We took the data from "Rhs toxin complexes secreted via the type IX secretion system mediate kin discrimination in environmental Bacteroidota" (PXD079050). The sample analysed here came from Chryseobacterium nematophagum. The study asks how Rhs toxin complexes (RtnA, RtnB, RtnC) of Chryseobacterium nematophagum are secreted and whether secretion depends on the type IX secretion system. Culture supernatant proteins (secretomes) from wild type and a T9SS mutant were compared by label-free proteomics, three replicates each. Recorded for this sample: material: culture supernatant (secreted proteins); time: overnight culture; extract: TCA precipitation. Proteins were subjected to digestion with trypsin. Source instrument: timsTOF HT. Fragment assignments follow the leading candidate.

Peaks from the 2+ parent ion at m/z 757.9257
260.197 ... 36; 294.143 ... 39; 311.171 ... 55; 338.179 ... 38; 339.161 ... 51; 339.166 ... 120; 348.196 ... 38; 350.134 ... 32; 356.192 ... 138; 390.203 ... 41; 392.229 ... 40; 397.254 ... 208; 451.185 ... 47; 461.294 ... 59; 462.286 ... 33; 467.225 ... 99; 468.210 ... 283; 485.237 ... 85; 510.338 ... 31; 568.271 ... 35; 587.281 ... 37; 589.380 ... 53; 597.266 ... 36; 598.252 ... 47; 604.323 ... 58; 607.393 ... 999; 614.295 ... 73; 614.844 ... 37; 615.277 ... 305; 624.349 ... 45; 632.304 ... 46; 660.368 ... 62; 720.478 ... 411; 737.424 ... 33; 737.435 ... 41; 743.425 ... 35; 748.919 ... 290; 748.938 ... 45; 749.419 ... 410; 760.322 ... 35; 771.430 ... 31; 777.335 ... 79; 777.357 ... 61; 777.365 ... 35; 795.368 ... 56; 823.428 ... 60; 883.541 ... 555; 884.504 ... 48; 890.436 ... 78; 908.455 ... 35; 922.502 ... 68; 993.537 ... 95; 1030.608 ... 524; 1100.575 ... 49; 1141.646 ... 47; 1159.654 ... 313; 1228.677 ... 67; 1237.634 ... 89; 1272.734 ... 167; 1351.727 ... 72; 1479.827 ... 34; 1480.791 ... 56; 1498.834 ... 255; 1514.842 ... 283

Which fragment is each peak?
y2 260.20, y3 397.25, y4 510.34, y5 607.39, y6 720.48, y7 883.54, y8 1030.61, y9 1159.65, y10 1272.73, b3 356.19, b4 485.24, b5 632.30, b6 795.37, b7 908.46, y9-H2O 1141.65, b3-H2O 338.18, b3-NH3 339.17, b4-H2O 467.23, b4-NH3 468.21, b5-H2O 614.30, b5-NH3 615.28, b6-H2O 777.36, b7-H2O 890.44, b9-H2O 1100.58, b10-H2O 1237.63, precursor-H2O^2+ 748.92, precursor 1514.84, int(LEF) 390.20, precursor-H2O^2+ isotope 749.42

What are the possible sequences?
QNLEFYLPLHLK, 0.99

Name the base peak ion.
The ion at m/z 607.393 is y5, corresponding to the last 5 residues (PLHLK), charge 1+.

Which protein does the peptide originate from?
Aminopeptidase (D1632_16650, A0A3M7L8Z8), residues 267 to 278; number of other genes with the same peptide: 1.